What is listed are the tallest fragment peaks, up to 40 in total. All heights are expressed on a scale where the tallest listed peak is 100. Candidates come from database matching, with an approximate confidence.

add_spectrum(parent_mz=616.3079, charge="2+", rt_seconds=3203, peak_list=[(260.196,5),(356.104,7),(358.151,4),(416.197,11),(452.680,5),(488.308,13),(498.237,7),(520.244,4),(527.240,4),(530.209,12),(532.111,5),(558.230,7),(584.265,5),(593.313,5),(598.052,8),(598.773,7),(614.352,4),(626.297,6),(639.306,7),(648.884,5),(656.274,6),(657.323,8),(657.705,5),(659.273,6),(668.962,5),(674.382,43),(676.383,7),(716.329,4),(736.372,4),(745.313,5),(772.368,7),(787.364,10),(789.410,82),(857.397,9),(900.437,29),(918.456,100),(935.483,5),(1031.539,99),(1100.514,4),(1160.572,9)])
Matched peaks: 260.196 [y2 +KL]; 488.308 [y4 +LD]; 674.382 [y5 +W]; 789.410 [y6 +D]; 918.456 [y7 +E]; 1031.539 [y8 +I]; 1160.572 [y9 +E]; 558.230 [b5]; 857.397 [b7 +WL]; 1100.514 [b9 +DK]; 772.368 [y6-NH3]; 900.437 [y7-H2O]
Peptide: AEIEDWLDKL
Probability: 99%
Runners-up: none
Formula: C56H86N12O19
Error: -9.7 ppm
Intensity explained: 71%
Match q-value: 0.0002
Taxon: Homo sapiens
Order not shown by the fragments: none

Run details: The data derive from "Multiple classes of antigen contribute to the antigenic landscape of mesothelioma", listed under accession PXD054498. The origin of the sample is Homo sapiens. Sample conditions: material: pleural effusion cells; clinical group: epithelioid malignant pleural mesothelioma; extract: HLA class I peptides (W6/32 immunoprecipitation). Peptides analyzed as is, no protease digest. The mass spectrometer was Bruker Daltonics timsTOF series.